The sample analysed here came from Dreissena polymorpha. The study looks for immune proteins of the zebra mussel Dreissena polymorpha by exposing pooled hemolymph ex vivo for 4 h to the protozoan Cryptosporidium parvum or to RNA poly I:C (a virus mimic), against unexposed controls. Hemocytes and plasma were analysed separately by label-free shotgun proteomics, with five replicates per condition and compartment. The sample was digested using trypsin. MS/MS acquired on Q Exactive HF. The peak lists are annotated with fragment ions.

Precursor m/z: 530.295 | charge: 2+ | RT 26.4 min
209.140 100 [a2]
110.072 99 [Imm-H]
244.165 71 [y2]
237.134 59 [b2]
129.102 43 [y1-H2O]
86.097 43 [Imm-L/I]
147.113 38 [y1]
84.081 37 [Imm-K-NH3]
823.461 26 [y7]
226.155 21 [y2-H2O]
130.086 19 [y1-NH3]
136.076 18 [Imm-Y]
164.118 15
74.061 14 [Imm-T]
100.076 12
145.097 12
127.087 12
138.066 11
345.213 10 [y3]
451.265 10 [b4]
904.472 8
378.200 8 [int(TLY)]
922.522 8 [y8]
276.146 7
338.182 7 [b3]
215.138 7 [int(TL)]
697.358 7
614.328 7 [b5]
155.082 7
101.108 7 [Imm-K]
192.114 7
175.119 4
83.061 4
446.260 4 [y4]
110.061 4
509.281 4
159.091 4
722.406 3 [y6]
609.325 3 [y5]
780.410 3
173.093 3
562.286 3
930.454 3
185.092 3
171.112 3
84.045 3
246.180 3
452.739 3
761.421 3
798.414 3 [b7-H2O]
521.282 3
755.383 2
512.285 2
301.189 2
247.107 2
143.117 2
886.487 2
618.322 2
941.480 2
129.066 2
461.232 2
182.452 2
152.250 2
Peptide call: HVTLYTTPK, 99%
Modifications: none; Theoretical neutral mass: 1058.5760 Da; Matched intensity: 79%; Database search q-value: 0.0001; Measured neutral mass: 1058.575 Da